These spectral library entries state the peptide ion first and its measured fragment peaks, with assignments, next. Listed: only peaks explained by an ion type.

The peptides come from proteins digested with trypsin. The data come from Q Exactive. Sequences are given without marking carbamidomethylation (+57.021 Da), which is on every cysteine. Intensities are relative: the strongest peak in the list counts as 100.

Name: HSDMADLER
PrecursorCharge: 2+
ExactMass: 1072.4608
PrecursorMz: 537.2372
peaks:
  102.055: 1.7  # imm E
  104.053: 3.1  # imm M
  110.071: 100.0  # imm H
  112.087: 1.2  # imm R-NH3
  158.092: 2.4  # y1-NH3
  175.119: 17.3  # y1
  197.103: 4.7  # a2
  225.098: 9.9  # b2
  287.135: 2.7  # y2-NH3
  304.161: 1.2  # y2
  318.112: 2.1  # internal-DMA
  340.124: 2.7  # b3
  417.244: 18.0  # y3
  528.730: 1.4  # prec-NH3²⁺
  603.312: 2.2  # y5
  657.225: 1.2  # b6
  734.349: 15.0  # y6
  849.371: 9.7  # y7
  936.401: 13.7  # y8
Confidence in the match: 99%

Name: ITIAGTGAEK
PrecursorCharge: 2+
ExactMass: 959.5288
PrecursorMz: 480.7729
peaks:
  102.054: 7.7  # imm E
  129.102: 15.7  # y1-H2O
  130.086: 14.2  # y1-NH3
  147.113: 12.6  # y1
  187.145: 92.7  # a2
  197.129: 25.7  # b2-H2O
  215.140: 38.5  # b2
  230.114: 4.4  # internal-AGT
  258.145: 14.1  # y2-H2O
  276.156: 16.9  # y2
  287.136: 8.9  # internal-AGTG
  310.213: 9.8  # b3-H2O
  347.191: 10.6  # y3
  404.214: 30.0  # y4
  505.261: 6.2  # y5
  562.284: 62.1  # y6
  633.321: 100.0  # y7
  746.405: 36.8  # y8
  847.455: 27.2  # y9
Confidence in the match: 99%

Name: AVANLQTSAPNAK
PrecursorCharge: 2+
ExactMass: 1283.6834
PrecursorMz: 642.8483
peaks:
  101.071: 3.3  # imm Q
  129.102: 11.3  # y1-H2O
  143.118: 58.5  # a2
  147.112: 5.2  # y1
  158.091: 3.1  # internal-AN-CO
  171.112: 52.7  # b2
  186.087: 30.3  # internal-AN
  200.139: 8.8  # y2-H2O
  212.102: 20.9  # internal-PN
  218.149: 12.5  # y2
  242.149: 12.4  # b3
  283.139: 21.1  # internal-APN
  285.154: 4.7  # y6-H2O²⁺
  299.170: 16.6  # internal-ANL
  315.165: 3.2  # y3-NH3
  332.191: 7.2  # y3
  339.164: 6.9  # b4-NH3
  356.192: 8.5  # b4
  412.218: 11.4  # y4-NH3
  429.244: 100.0  # y4
  500.279: 9.9  # y5
  587.315: 22.0  # y6
  688.361: 43.8  # y7
  798.404: 6.3  # y8-H2O
  799.392: 23.6  # y8-NH3
  816.412: 16.3  # y8
  929.505: 5.1  # y9
  1043.535: 3.7  # y10
  1114.567: 4.1  # y11
Confidence in the match: 99%

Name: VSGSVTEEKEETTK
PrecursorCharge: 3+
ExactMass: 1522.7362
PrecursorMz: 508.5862
peaks:
  102.055: 5.7  # imm E
  129.102: 100.0  # y1-H2O
  130.086: 27.3  # y1-NH3
  145.060: 10.2  # internal-SG
  147.112: 14.1  # y1
  159.112: 40.6  # a2
  187.107: 12.9  # b2
  203.102: 10.4  # internal-TT
  226.117: 39.0  # b3-H2O
  230.149: 8.8  # y2-H2O
  231.097: 6.8  # internal-TE
  248.160: 14.2  # y2
  349.206: 9.7  # y3
  488.229: 8.9  # y8-H2O²⁺
  607.290: 10.7  # y5
  864.427: 9.3  # y7
  993.476: 13.8  # y8
  1094.515: 39.2  # y9
Confidence in the match: 99%